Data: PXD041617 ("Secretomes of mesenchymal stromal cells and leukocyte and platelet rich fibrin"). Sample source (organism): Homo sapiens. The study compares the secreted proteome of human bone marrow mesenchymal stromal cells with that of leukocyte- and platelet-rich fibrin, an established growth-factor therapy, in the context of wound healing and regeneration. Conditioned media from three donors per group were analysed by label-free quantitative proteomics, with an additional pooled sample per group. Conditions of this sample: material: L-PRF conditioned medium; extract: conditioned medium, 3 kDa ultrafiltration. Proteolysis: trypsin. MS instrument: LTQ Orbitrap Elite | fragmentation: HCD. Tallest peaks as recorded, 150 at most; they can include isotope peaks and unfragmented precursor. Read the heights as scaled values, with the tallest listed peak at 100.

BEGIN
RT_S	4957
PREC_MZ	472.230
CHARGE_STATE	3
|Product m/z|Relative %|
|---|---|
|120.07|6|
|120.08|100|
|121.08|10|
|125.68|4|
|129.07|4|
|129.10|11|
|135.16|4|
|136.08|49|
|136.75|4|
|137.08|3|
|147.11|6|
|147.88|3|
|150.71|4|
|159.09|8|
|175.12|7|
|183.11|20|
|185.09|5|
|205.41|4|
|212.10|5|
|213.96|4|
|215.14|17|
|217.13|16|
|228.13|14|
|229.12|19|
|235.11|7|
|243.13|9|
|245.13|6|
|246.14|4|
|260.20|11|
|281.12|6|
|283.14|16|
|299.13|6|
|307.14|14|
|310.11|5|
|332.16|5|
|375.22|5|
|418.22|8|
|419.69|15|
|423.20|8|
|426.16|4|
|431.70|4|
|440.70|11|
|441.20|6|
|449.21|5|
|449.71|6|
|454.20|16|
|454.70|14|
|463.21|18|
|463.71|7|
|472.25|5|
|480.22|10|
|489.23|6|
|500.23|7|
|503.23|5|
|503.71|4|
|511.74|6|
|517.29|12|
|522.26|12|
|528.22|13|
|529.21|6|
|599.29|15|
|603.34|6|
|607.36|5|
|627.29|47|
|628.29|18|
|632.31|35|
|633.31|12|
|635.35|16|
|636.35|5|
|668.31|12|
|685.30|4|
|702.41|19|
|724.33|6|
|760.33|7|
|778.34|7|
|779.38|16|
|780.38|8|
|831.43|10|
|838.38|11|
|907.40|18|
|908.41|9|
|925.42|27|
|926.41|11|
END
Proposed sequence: FGGEHVPNSPFQV - 99%
Modifications: none; Elemental formula: C65H91N17O19; Calculated mass: 1413.6677 Da; Intensity explained: 44%; Protein: Filamin-A (FLNA, P21333); Location: 1726-1738; Protein's organism: Homo sapiens; Precursor neutral mass: 1413.668 Da; Residues whose order the peaks leave open: F1-H5, Q12-V13
Assigned peaks: 120.08 [imm. F]; 121.08 [imm. F 13C]; 228.13 [y2-H2O]; 229.12 [y2-NH3]; 246.14 [y2]; 281.12 [PNS-H2O internal]; 299.13 [PNS internal]; 419.69 [b8(2+)]; 454.20 [b9-H2O(2+)]; 454.70 [b9-H2O(2+) 13C]; 463.21 [b9(2+)]; 463.71 [b9(2+) 13C]; 472.25 [y4-H2O]; 500.23 [a5]; 503.23 [b10-NH3(2+)]; 511.74 [b10(2+)]; 528.22 [b5]; 599.29 [a6]; 627.29 [b6]; 628.29 [b6 13C]; 724.33 [b7]; 838.38 [b8]; 907.40 [b9-H2O]; 908.41 [b9-H2O 13C]; 925.42 [b9]